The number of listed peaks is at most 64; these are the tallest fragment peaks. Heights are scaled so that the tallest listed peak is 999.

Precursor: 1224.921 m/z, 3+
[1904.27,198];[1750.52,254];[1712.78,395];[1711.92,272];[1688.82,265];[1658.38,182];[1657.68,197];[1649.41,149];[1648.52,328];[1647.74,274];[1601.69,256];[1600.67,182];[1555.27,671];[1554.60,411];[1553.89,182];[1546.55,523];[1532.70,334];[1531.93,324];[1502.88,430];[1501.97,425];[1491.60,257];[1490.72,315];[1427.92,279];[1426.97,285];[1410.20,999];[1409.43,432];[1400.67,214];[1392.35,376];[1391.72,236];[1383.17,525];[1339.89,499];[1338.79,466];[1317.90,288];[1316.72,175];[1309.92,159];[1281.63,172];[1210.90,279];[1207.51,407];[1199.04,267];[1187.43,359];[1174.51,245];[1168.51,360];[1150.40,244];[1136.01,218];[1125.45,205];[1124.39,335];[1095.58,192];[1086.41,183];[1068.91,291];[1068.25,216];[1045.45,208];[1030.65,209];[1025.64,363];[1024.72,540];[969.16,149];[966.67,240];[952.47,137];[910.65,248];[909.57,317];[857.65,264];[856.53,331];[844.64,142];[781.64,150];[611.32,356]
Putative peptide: IHEGKQYPC[Carbamidomethyl]TLVGTWNTWYGEQDQAVHLWR - very strong, 99%
Molecular formula: C167H238N46O47S
Share of listed intensity explained: 41%
Bond coverage: 16 of 29
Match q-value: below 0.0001
Precursor neutral mass: 3671.741 Da
Fragment ions:
y4: 611.32
y6 +AV: 781.64
y7 +Q: 909.57
y8 +D: 1024.72
y10 +EQ: 1281.63
y11 +G: 1338.79
y12 +Y: 1501.97
y13++ +W: 844.64
y16++ +WNT: 1045.45
y18++ +GT: 1124.39
y23++: 1409.43
y24++ +Y: 1490.72
y25++ +Q: 1554.60
y28++ +EGK: 1711.92
y29+++ +H: 1187.43
b7: 856.53
b12: 1426.97
b19++: 1168.51
b26++: 1531.93
b27++ +H: 1600.67
y17++ or b9-H2O: 1095.58
y27++ or b28-H2O++: 1647.74
y8 isotope: 1025.64
b12 isotope: 1427.92
y12 isotope: 1502.88

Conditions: The digesting enzyme was trypsin. Low-resolution MS/MS; allow 0.5 m/z on fragment masses.